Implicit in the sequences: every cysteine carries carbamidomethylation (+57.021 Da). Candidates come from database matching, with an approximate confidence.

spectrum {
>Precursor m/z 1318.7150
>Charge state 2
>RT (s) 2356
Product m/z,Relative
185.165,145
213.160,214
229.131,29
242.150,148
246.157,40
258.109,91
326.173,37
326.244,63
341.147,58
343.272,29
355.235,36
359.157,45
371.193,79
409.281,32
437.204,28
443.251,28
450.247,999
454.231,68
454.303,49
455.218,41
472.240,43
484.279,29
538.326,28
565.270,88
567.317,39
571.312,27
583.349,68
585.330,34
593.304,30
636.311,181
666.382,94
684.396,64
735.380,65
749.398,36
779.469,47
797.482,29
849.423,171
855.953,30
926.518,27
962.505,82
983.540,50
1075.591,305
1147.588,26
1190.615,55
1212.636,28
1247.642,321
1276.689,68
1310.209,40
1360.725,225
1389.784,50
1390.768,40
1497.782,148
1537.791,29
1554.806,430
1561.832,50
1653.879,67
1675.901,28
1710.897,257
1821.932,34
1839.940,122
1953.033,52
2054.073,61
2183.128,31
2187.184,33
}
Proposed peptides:
1. VILQETLEGVGHLGDLINVADGFAR (confidence 99%)
Formula: C117H190N32O37; Backbone bonds with an ion: 21 of 24; Organism: Nitrospira moscoviensis; Observed mass: 2635.415 Da; Residues the ladder does not order: V1-I2, G22-F23, A24-R25
Fragment ions: 185.165 a2+ | 213.160 b2+ | 229.131 y2-NH3+ | 242.150 internal LQ | 246.157 y2+ | 258.109 internal QE | 326.244 b3+ | 341.147 internal QET-H2O | 355.235 internal ILQ | 359.157 internal QET | 371.193 internal LQE | 450.247 y4+ | 454.303 b4+ | 472.240 internal LQET | 484.279 internal ILQE | 565.270 y5+ | 583.349 b5+ | 636.311 y6+ | 666.382 b6-H2O+ | 684.396 b6+ | 735.380 y7+ | 749.398 y14++ | 779.469 b7-H2O+ | 797.482 b7+ | 849.423 y8+ | 855.953 y17++ | 926.518 b8+ | 962.505 y9+ | 983.540 b9+ | 1075.591 y10+ | 1147.588 y22-NH3++ | 1190.615 y11+ | 1212.636 y23++ | 1247.642 y12+ | 1276.689 b12+ | 1310.209 p-NH3++ | 1360.725 y13+ | 1389.784 b13+ | 1497.782 y14+ | 1537.791 y15-NH3+ | 1554.806 y15+ | 1561.832 b15+ | 1653.879 y16+ | 1710.897 y17+ | 1821.932 y18-H2O+ | 1839.940 y18+ | 1953.033 y19+ | 2054.073 y20+ | 2183.128 y21+ | 2187.184 b21+

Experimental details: This one is from Nitrospira moscoviensis. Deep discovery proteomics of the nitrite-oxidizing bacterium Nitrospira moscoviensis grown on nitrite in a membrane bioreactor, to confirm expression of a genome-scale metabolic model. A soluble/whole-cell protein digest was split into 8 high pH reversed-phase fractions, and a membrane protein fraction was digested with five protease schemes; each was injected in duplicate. Sample details: strain: M-1; genome: NZ_CP011801.1; material: cells; medium: NOB mineral salts medium with nitrite; setting: membrane bioreactor, steady state; extract: membrane protein fraction (DDM solubilised). The peptides result from digestion with trypsin. Acquisition instrument: Q Exactive.